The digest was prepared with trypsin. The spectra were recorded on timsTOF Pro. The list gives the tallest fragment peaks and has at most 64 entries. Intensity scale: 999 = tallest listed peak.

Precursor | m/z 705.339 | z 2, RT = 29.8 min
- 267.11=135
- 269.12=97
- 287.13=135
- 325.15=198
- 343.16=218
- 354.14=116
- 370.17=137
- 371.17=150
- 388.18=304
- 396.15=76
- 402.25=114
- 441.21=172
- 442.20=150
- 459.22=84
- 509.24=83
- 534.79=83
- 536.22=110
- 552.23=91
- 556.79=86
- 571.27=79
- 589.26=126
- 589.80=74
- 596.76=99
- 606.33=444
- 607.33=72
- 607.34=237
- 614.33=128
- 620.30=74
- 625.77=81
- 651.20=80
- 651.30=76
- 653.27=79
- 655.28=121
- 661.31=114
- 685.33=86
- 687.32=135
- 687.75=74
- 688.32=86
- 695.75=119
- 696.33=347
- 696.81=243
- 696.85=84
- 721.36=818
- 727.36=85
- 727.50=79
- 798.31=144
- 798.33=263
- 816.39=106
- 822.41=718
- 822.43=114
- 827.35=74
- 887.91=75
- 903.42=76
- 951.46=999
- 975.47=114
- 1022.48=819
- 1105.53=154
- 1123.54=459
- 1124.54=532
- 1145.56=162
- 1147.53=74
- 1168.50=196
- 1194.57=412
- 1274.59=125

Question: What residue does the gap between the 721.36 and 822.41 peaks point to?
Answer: For a gap of 101.05, the match is threonine (T), with residue mass 101.05.

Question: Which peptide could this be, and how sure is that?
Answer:
1. TNATAETDGFQVR: 99%

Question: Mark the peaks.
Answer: 269.12: b3-H2O, 287.13: b3, 370.17: b4-H2O, 388.18: b4, 402.25: y3, 441.21: b5-H2O, 442.20: b5-NH3, 459.22: b5, 606.33: y5, 696.33: prec-H2O++, 696.81: prec-NH3++, 721.36: y6, 822.41: y7, 951.46: y8, 1022.48: y9, 1105.53: y10-H2O, 1123.54: y10, 1124.54: y10 M+1, 1194.57: y11

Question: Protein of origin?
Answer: DM2 domain-containing protein (EDS130_LOCUS22214, A0A815D0T1, Adineta ricciae), residues 274 to 286; the same sequence is also encoded elsewhere (other genes: 13).

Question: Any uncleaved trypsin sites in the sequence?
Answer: Missed sites: 0.

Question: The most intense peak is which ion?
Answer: m/z 951.46 is assigned as y8, that is, the last 8 residues (ETDGFQVR), charge 1+.

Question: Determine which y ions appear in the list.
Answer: y3, y5, y6, y7, y8, y9, y10 and y11.